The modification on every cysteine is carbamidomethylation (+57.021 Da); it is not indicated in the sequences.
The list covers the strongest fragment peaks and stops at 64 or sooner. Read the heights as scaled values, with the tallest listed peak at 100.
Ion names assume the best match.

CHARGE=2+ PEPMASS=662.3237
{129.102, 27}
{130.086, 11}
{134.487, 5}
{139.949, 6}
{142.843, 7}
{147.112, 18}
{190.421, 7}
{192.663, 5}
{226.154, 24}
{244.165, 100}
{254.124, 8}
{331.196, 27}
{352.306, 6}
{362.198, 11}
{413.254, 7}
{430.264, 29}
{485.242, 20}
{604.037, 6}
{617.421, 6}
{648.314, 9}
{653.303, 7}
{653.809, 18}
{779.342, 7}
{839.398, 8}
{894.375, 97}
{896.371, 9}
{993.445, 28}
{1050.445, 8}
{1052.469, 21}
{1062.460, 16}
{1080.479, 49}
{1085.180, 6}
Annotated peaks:
147.112: y1
244.165: y2
331.196: y3
430.264: y4
839.398: y7
485.242: b4
648.314: b5
779.342: b6
894.375: b7
993.445: b8
1080.479: b9
129.102: y1-H2O
130.086: y1-NH3
226.154: y2-H2O
254.124: b2-NH3
1062.460: b9-H2O
653.809: precursor-NH3++
Possible identities: {"NRVDYMDVSPK": 0.99}
Mods: none
Calculated mass: 1322.6289 Da
Intensity explained: 81%
Cleavages seen: 7 of 10
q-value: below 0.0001
Source protein: DNA-directed RNA polymerase subunit beta (rpoB, A0ABM5M3Q1)
Residues: 606-616
Taxon: Bacillus atrophaeus
Neutral mass: 1322.633 Da
Residues whose order the peaks leave open: N1-D4

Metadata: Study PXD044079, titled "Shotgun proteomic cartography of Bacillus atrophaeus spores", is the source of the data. The analysed material came from Bacillus atrophaeus ATCC 9372. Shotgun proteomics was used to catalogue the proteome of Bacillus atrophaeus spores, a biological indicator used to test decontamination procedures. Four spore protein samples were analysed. Sample details: strain: ATCC 9372; material: spores; extract: SDS-PAGE single band, trypsin digest. Protein cleavage by trypsin. Spectrometer: Q Exactive HF.